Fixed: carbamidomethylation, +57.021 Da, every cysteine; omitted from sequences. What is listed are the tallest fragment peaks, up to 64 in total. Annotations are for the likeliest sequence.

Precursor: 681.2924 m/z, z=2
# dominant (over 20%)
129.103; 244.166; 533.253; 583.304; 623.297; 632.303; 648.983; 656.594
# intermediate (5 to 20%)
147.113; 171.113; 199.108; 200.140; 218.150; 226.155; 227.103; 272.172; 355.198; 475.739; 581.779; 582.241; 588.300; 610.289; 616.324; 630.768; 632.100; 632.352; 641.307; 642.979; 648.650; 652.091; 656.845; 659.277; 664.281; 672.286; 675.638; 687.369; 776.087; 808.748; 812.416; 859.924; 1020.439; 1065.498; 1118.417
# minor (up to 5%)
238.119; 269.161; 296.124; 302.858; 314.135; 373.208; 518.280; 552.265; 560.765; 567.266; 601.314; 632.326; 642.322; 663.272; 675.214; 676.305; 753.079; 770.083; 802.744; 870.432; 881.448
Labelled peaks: y1 +K 147.113 | y2 +P 244.166 | y3 +E 373.208 | y5 +SQ 588.300 | y6 +V 687.369 | y8 +GH 881.448 | y10²⁺ +DS[+79.9663] 582.241 | y11²⁺ +P 630.768 | b2 +TP 199.108 | b3 +D 314.135 | b6 +S[+79.9663]GH 675.214 | b10 1118.417 | y1-H2O 129.103 | y2-H2O 226.155 | y3-H2O 355.198 | y9-H3PO4²⁺ 475.739 | y10-H3PO4 1065.498 | y10-H3PO4²⁺ 533.253 | y11-H3PO4²⁺ 581.779 | b3-H2O 296.124 | b7-H3PO4 676.305 | b10-H3PO4 1020.439 | a2 171.113 | p-H3PO4²⁺ 632.303 | p-H2O²⁺ 672.286 | internal EP 227.103
What it could be:
1) TPDS[+79.9663]GHVSQEPK (firm)
PTMs: phosphorylation on S4
Formula: C53H85N16O24P
Matched intensity: 48%
Bonds covered: 9 of 11
Source protein: Rap1 GTPase-activating protein 1 (RAP1GAP, P47736)
Species: Homo sapiens
Neutral mass: 1360.570 Da

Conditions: The material is from Homo sapiens. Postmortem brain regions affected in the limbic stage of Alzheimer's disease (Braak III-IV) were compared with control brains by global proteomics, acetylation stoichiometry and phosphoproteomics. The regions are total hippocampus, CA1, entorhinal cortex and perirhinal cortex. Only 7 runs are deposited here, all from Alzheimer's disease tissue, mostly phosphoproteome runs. Sample details: material: brain tissue, entorhinal cortex; clinical group: Alzheimer's disease (Braak stage III-IV); extract: Fe(III)-IMAC phosphopeptide enrichment. Peptides were produced with trypsin as the protease. Which instrument and fragmentation? Q Exactive HF and HCD.